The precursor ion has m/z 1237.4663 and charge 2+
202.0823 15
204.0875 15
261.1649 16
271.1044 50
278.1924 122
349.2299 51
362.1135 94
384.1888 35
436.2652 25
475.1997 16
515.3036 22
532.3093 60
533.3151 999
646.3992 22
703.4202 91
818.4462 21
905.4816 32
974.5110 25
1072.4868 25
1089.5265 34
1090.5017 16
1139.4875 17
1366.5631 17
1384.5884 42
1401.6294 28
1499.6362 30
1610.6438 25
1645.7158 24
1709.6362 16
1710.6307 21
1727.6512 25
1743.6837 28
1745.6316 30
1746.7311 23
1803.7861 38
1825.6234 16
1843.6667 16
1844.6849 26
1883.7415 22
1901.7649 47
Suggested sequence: SNC[Carbamidomethyl]LGTDEDS[Phospho]QDS[Phospho]SDGIPSAPR[Label:13C(6)]
Match probability: 0.95
Competing matches: none
Formula: C83[13C]6H144N28O48P2S
Monoisotopic mass: 2472.9085 Da
Mass error: +3.9 ppm
Source protein: Histone acetyltransferase KAT5 (KAT5, Q92993)
Species: Homo sapiens
Observed mass: 2472.918 Da
Marked peaks:
202.0823 15 b2
204.0875 15 ?
261.1649 16 y2-17
271.1044 50 ?
278.1924 122 y2
349.2299 51 y3
362.1135 94 b3
384.1888 35 ?
436.2652 25 y4
475.1997 16 b4
515.3036 22 y5-18
532.3093 60 ?
533.3151 999 y5
646.3992 22 y6
703.4202 91 y7
818.4462 21 y8
905.4816 32 y9
974.5110 25 y10-98
1072.4868 25 y10
1089.5265 34 y11-98
1090.5017 16 ?
1139.4875 17 ?
1366.5631 17 ?
1384.5884 42 y13-98
1401.6294 28 ?
1499.6362 30 ?
1610.6438 25 ?
1645.7158 24 ?
1709.6362 16 ?
1710.6307 21 ?
1727.6512 25 ?
1743.6837 28 y16-98
1745.6316 30 ?
1746.7311 23 ?
1803.7861 38 ?
1825.6234 16 ?
1843.6667 16 ?
1844.6849 26 ?
1883.7415 22 ?
1901.7649 47 y18-98

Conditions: Taxon: Homo sapiens. Sample details: strain: Jurkat (CD22BBz CAR clone) co-incubated with NALM6; material: cells; time: 15 min co-incubation; extract: phosphopeptides (TiO2 and Fe-NTA enrichment); fraction: high pH fraction 6. Peptides were generated by digestion with trypsin. How were the spectra acquired? On Q Exactive HF-X, using HCD.